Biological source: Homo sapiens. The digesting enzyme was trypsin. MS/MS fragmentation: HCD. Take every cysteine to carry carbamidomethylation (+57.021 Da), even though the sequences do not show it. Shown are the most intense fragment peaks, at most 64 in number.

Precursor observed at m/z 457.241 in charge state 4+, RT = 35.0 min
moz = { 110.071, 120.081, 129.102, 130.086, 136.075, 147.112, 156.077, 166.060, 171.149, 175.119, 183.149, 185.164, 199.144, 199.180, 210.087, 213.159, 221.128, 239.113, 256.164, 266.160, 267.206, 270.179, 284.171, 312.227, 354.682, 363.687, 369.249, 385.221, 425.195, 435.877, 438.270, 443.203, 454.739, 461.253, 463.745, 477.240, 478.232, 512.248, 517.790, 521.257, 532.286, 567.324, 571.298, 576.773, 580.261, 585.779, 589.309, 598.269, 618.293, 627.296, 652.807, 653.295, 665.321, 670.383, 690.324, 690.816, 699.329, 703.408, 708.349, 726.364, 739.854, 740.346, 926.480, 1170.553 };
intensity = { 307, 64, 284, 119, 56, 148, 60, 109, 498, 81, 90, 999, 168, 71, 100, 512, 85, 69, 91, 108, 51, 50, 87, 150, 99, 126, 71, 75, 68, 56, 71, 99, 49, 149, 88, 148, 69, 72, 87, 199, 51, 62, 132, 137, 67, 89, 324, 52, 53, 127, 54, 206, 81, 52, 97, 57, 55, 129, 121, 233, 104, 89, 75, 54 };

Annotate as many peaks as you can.
147.112 y(1), 284.171 y(2), 385.221 y(3), 532.286 y(4), 589.309 y(5), 726.364 y(6), 363.687 y(6)^2, 926.480 y(8), 463.745 y(8)^2, 521.257 y(9)^2, 1170.553 y(10), 585.779 y(10)^2, 213.159 b(2), 312.227 b(3), 129.102 y(1)-H2O, 130.086 y(1)-NH3, 266.160 y(2)-H2O, 571.298 y(5)-H2O, 708.349 y(6)-H2O, 354.682 y(6)-H2O^2, 454.739 y(8)-H2O^2, 512.248 y(9)-H2O^2, 576.773 y(10)-H2O^2, 627.296 y(11)-H2O^2, 699.329 y(13)-H2O^2, 185.164 a(2), 171.149 internal VV-CO, 199.144 internal VV, 239.113 internal TH, 256.164 internal VVG, 369.249 internal LVVG, 443.203 internal HGFT, 110.071 imm(H), 120.081 imm(F)

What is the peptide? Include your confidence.
VLVVGSTQ[Deamidated]DSLHGFTHK
Posterior probability: 99%
Other possibilities: none close

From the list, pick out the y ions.
y1, y2, y3, y4, y5, y6, y8, y9 and y10.

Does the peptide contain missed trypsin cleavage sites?
None present.